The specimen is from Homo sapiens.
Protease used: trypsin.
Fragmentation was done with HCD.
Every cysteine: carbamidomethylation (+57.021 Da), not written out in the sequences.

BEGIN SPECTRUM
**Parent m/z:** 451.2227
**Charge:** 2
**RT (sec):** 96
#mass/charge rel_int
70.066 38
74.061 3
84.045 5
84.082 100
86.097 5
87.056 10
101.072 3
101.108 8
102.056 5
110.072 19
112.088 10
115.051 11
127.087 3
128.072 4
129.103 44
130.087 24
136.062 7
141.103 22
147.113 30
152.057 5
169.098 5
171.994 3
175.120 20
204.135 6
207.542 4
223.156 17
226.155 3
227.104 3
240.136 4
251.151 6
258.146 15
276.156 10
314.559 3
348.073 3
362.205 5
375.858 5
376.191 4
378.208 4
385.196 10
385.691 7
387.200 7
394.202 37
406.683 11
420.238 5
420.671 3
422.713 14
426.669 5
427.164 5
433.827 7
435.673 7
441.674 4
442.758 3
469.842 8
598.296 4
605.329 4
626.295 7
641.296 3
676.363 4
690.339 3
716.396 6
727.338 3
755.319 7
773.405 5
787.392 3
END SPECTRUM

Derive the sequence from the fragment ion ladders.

The neutral mass is 900.431 Da for the 2+ precursor at m/z 451.2227.

y series, reading in from the C-terminus, initial value water plus a proton (19.018):
y1 147.113: +128.095 = K
y2 276.156: +129.043 = E
y? 690.339: +414.183 = a stretch of undetermined residues
y? 787.392: +97.053 = P
Mass difference, last y ion to MH+: 114.05 = maybe N, or G + G

b series (read from the N-terminus; start 1.007, a proton):
b? 115.051: +114.044 = maybe N, or G + G
b? 626.295: +511.244 = a stretch of undetermined residues
b? 755.319: +129.024 = E
Remaining mass between the last b ion and MH+ - H2O: 128.11 = K

Putting the steps together: {114.044}P{414.183}EK. This is not a full sequence.

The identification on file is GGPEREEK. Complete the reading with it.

114.044: GG, 114.043 by calculation
414.183: ERE, 414.186 by calculation
Calculated mass 900.430 Da; observed 900.431 Da.

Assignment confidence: 0.98
Explained peaks: imm K-17 84.08, y1-18 129.10, imm P 70.07, y6^2 394.20, y1 147.11, y1-17 130.09, y2-18 258.15, y7^2 422.71, b2 115.05, y2 276.16, y6-18^2 385.20, a2 87.06, imm R-17 112.09, imm K 101.11, b6 626.30, y6-17^2 385.69, b7 755.32, imm E-18 84.05, imm E 102.06, a6 598.30, y5 690.34, y6 787.39, a7 727.34